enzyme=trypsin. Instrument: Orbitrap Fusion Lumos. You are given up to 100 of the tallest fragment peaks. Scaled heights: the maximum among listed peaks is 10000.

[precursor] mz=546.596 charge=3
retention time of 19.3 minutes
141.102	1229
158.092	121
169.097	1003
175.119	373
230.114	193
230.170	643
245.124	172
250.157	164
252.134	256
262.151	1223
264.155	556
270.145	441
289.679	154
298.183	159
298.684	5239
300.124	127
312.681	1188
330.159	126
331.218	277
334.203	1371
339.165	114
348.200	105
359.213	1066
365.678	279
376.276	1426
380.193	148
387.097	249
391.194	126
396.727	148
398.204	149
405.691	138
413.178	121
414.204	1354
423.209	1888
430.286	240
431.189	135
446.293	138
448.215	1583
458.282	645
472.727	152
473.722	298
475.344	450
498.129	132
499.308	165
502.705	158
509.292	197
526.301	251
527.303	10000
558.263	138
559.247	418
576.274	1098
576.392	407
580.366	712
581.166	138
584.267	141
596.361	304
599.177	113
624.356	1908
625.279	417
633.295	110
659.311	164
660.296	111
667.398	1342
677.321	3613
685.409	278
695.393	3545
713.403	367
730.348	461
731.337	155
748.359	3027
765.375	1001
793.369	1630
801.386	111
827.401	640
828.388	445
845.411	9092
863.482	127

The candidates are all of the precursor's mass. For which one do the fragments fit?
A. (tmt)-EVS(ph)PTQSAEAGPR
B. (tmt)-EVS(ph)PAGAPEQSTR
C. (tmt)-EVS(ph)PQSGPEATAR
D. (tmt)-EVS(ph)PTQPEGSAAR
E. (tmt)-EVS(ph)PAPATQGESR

E fits best. b and y ions matched: 4 for A, 7 for B, 4 for C, 4 for D and 14 for E.

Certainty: 99%
Fragment assignments:
141.102  int. PA-CO
158.092  y1-NH3
169.097  int. PA
175.119  y1
230.114  int. TQ
230.170  cleaved tag
245.124  y2-NH3
252.134  int. PAT-H2O
262.151  y2
270.145  int. PAT
330.159  y6-H2O²⁺
331.218  a1
339.165  y6²⁺
359.213  b1
365.678  y7-H2O²⁺
391.194  y3
398.204  int. PATQ
414.204  y8-H2O²⁺
423.209  y8²⁺
430.286  a2
431.189  y4-NH3
448.215  y4
458.282  b2
527.303  b3-H3PO4
558.263  y5-H2O
559.247  y5-NH3
576.274  y5
584.267  int. PATQGE
624.356  b4-H3PO4
625.279  b3
659.311  y6-H2O
660.296  y6-NH3
677.321  y6
695.393  b5-H3PO4
730.348  y7-H2O
731.337  y7-NH3
748.359  y7
765.375  a5
793.369  b5
827.401  y8-H2O
828.388  y8-NH3
845.411  y8
863.482  b7-H3PO4